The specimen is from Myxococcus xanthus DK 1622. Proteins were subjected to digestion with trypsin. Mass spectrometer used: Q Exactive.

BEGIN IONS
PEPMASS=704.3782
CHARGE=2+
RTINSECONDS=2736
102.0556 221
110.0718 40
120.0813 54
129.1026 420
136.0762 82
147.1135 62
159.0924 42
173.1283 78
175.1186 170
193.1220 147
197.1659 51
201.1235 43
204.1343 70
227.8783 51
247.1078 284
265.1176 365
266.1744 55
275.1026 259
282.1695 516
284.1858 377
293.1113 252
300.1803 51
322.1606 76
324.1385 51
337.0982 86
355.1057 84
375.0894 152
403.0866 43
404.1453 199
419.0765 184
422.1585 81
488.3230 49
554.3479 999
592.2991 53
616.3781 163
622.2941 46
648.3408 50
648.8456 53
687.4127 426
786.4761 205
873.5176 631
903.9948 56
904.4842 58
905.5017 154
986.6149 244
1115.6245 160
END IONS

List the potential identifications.
EYELSVAQTVLR - 0.99

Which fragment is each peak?
102.06: a1, 136.08: Imm-Y, 173.13: LS-CO internal, 175.12: y1, 201.12: LS internal, 265.12: a2, 275.10: b2-H2O, 293.11: b2, 404.15: b3-H2O, 422.16: b3, 488.32: y4, 616.38: y5, 687.41: y6, 786.48: y7, 873.52: y8, 986.61: y9, 1115.62: y10

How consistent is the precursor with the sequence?
Theoretical m/z 704.3775; mass error +0.9 ppm.

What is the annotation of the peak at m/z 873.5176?
m/z 873.5176 represents y8, namely the last 8 residues (SVAQTVLR), charge 1+.

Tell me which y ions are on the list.
y1, y4, y5, y6, y7, y8, y9 and y10.